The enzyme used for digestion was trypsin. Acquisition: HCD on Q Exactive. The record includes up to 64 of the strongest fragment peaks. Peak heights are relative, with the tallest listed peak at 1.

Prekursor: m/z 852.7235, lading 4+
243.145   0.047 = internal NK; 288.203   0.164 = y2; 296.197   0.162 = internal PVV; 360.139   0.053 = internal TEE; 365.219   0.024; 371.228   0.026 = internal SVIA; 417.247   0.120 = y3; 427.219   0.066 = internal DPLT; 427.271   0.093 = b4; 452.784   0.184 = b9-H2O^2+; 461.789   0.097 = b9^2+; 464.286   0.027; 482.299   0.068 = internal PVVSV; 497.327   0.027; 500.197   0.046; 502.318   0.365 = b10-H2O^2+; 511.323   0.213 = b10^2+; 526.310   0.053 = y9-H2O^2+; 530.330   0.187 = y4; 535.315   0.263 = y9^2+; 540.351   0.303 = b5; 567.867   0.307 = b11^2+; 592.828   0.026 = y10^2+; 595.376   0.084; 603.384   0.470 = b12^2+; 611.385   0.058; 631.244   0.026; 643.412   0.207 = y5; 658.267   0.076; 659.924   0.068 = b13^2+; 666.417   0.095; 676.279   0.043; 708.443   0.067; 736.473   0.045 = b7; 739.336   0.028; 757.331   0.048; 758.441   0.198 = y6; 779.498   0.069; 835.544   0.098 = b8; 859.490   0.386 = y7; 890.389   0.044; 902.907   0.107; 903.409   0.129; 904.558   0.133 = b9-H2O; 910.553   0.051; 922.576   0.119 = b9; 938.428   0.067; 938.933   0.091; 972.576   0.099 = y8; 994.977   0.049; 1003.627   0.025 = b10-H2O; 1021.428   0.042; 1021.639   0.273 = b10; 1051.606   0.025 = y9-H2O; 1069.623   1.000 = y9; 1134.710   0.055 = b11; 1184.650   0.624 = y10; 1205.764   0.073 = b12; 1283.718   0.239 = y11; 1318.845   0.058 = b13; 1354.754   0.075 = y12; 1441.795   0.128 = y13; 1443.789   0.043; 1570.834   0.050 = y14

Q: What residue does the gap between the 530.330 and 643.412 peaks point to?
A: Delta = 113.082; match: leucine or isoleucine (L/I) (residue mass 113.084).

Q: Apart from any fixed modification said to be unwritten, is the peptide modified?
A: No.

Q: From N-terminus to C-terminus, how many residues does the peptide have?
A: Residue count: 32.

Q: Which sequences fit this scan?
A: LANKIPVVSVIAIMGTTEESAVDPLTDILELR (99%)

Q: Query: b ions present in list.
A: b4, b5, b7, b8, b9, b10, b11, b12 and b13.